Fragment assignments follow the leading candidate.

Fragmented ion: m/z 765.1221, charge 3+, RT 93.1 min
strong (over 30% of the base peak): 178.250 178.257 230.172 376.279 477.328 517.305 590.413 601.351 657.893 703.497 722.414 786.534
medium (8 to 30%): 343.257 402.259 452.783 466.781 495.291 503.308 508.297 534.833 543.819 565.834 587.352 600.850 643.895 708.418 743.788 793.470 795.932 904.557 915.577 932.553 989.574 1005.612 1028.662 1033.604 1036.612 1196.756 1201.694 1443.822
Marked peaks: tag ion = 230.172, y1 = 376.279, b3²⁺ = 402.259, b4²⁺ = 466.781, y2 = 477.328, b5-H2O²⁺ = 508.297, b5²⁺ = 517.305, b6²⁺ = 565.834, y3 = 590.413, b7²⁺ = 601.351, b8²⁺ = 657.893, y4 = 703.497, b9²⁺ = 722.414, precursor-CH4SO³⁺ = 743.788, y5-CH4SO = 786.534, b10²⁺ = 795.932, a4 = 904.557, y6-CH4SO = 915.577, b4 = 932.553, a5 = 1005.612, y7-CH4SO = 1028.662, b5 = 1033.604, y9-CH4SO = 1196.756, b7 = 1201.694, b9 = 1443.822
Assignment: (+229.16)-SK(+229.16)EETPALEM(+15.99)ILTK(+229.16)
Estimated confidence: 0.99
Modifications: a TMT 6/10/11-plex tag on the N-terminus, a TMT 6/10/11-plex tag on K2, oxidation on M10 and a TMT 6/10/11-plex tag on K14
Monoisotopic mass: 2292.3219 Da
Matched intensity: 74%
Organism: Desulfitobacterium hafniense
Precursor neutral mass: 2292.344 Da

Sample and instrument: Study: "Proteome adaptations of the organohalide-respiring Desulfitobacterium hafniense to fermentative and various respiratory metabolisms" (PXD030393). The sample was sourced from Desulfitobacterium hafniense DCB-2. Sample details: strain: DCB-2; material: cells; extract: OFF-Gel peptide fraction; fraction: 03. Digestion protease: trypsin. Recorded with HCD fragmentation (instrument: Orbitrap Fusion Lumos).